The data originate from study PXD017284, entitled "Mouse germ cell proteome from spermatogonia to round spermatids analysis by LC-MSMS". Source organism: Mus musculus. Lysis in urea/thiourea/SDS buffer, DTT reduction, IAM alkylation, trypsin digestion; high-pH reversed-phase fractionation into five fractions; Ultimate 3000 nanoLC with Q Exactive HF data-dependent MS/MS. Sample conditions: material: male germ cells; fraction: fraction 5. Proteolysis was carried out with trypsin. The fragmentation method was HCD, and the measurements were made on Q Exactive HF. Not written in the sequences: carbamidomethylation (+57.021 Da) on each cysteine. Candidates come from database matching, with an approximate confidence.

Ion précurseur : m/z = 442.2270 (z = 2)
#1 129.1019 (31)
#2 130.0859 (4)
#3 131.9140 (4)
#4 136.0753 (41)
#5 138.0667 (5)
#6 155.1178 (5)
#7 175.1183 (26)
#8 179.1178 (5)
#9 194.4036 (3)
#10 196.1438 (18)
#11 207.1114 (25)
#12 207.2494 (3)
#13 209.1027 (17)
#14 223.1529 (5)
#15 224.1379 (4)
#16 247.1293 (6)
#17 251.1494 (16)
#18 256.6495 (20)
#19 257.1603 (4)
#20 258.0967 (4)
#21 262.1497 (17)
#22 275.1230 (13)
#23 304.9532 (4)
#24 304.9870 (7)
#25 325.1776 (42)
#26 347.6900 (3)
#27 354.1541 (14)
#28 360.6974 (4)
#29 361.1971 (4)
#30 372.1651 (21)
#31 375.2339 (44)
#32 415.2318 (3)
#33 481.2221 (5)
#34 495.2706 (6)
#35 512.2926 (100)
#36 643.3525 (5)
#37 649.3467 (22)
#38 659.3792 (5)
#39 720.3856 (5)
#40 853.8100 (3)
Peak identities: y4 (512.2926), y3 (375.2339), y5^2 (325.1776), imm. Y (136.0753), y1 (175.1183), a2 (207.1114), y5 (649.3467), b3 (372.1651), y4^2 (256.6495), AH internal (209.1027), y2 (262.1497), HL internal (251.1494), b3-H2O (354.1541), HH internal (275.1230), HH-CO internal (247.1293), y4-NH3 (495.2706), y6 (720.3856), HL-CO internal (223.1529), y6^2 (360.6974)
Plausible peptides:
1. YAHHLSR (99%)
Formula: C39H58N14O10
Calculated monoisotopic mass: 882.4460 Da
Share of listed intensity explained: 78%
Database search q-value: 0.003
Neutral mass: 882.439 Da
Specificity: one end was not made by the enzyme